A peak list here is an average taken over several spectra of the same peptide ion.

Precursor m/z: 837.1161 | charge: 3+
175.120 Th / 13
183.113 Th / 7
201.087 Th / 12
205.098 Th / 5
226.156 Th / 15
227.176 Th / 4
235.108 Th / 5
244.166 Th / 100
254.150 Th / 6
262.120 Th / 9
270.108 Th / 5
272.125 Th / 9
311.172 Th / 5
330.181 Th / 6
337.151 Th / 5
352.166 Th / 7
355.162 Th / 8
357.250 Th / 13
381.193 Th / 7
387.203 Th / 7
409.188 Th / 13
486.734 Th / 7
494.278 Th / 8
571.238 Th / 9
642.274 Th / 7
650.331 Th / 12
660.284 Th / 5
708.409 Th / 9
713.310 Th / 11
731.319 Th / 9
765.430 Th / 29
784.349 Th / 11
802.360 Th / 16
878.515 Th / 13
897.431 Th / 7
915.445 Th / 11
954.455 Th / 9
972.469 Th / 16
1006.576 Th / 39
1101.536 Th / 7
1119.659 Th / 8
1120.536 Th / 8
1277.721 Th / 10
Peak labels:
244.166 → y2 +PK
357.250 → y3 +I
708.409 → y6 +GFF
765.430 → y7 +G
878.515 → y8 +I
1006.576 → y10 +GA
1119.659 → y11 +I
1277.721 → y13 +SA
201.087 → b2 +EA
272.125 → b3 +A
660.284 → b7
731.319 → b8 +A
802.360 → b9 +A
915.445 → b10 +L
972.469 → b11 +G
226.156 → y2-H2O
355.162 → b4-H2O
571.238 → b6-H2O
642.274 → b7-H2O
713.310 → b8-H2O
784.349 → b9-H2O
897.431 → b10-H2O
954.455 → b11-H2O
205.098 → int GF
262.120 → int GGF
352.166 → int GFF
409.188 → int GGFF
Assignment: EAATDTAAALGFISAIGAIGGFFIPK
Match probability: 99%
PTMs: none
Formula: C117H181N27O34
Calculated monoisotopic mass: 2508.3264 Da
Taxon: Escherichia coli
Residues the ladder does not order: E1-A2, T4-A7, F12-I13, S14-A15, G17-A18, G21-F23, P25-K26

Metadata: The biological material was derived from Escherichia coli. Note that fragmentation was by HCD.